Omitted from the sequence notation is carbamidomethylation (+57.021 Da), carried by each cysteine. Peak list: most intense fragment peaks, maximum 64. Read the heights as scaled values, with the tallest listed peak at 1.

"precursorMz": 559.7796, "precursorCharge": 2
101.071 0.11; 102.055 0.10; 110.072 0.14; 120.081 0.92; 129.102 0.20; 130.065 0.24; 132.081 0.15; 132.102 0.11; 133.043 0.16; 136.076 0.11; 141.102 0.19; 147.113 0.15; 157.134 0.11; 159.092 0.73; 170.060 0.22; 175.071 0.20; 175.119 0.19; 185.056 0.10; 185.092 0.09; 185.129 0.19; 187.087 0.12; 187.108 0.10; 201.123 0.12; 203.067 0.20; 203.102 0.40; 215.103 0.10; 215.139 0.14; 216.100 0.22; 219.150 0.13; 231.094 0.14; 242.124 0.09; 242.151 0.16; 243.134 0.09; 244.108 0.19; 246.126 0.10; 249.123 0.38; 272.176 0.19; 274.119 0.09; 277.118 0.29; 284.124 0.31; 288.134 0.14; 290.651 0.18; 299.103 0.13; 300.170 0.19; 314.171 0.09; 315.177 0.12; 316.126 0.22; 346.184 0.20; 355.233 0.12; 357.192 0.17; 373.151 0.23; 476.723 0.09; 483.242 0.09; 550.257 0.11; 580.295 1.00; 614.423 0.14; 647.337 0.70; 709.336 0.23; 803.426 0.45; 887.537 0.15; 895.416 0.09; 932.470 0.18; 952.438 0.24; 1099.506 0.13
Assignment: WEGVPIMMR - secure
PTMs: none; Monoisotopic mass: 1117.5413 Da; Precursor mass error: +3.0 ppm; Backbone bonds with an ion: 5 of 8; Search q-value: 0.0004; Protein's organism: Saccharomyces cerevisiae; Neutral mass: 1117.545 Da
Peaks accounted for:
101.071 0.11 ?; 102.055 0.10 immonium E; 110.072 0.14 ?; 120.081 0.92 ?; 129.102 0.20 ?; 130.065 0.24 ?; 132.081 0.15 ?; 132.102 0.11 ?; 133.043 0.16 ?; 136.076 0.11 ?; 141.102 0.19 ?; 147.113 0.15 ?; 157.134 0.11 ?; 159.092 0.73 immonium W; 170.060 0.22 ?; 175.071 0.20 ?; 175.119 0.19 y1; 185.056 0.10 ?; 185.092 0.09 ?; 185.129 0.19 ?; 187.087 0.12 ?; 187.108 0.10 ?; 201.123 0.12 ?; 203.067 0.20 ?; 203.102 0.40 ?; 215.103 0.10 ?; 215.139 0.14 ?; 216.100 0.22 ?; 219.150 0.13 ?; 231.094 0.14 ?; 242.124 0.09 ?; 242.151 0.16 ?; 243.134 0.09 ?; 244.108 0.19 ?; 246.126 0.10 ?; 249.123 0.38 ?; 272.176 0.19 ?; 274.119 0.09 ?; 277.118 0.29 ?; 284.124 0.31 ?; 288.134 0.14 a2; 290.651 0.18 ?; 299.103 0.13 ?; 300.170 0.19 ?; 314.171 0.09 ?; 315.177 0.12 ?; 316.126 0.22 b2; 346.184 0.20 ?; 355.233 0.12 ?; 357.192 0.17 ?; 373.151 0.23 b3; 476.723 0.09 ?; 483.242 0.09 ?; 550.257 0.11 ?; 580.295 1.00 ?; 614.423 0.14 ?; 647.337 0.70 y5; 709.336 0.23 ?; 803.426 0.45 y7; 887.537 0.15 ?; 895.416 0.09 ?; 932.470 0.18 y8; 952.438 0.24 ?; 1099.506 0.13 ?
Looks chimeric with: DSVFEFGWEPHGNR (3+), giving 203.067: b2; 346.184: y3; 483.242: y4; 580.295: y5; 709.336: y6; 895.416: y7; 952.438: y8; 1099.506: y9

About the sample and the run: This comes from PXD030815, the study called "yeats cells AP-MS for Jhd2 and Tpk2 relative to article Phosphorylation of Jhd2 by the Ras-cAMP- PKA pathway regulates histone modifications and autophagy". The sample was prepared from Saccharomyces cerevisiae. Sample details: material: affinity-purified protein complexes from cell lysate; medium: YPD rich medium; time: grown to OD600 1.0; extract: anti-FLAG or IgG bead affinity purification, on-bead trypsin digest. The digest was prepared with trypsin. The instrument was Q Exactive HF, and the fragmentation method was HCD.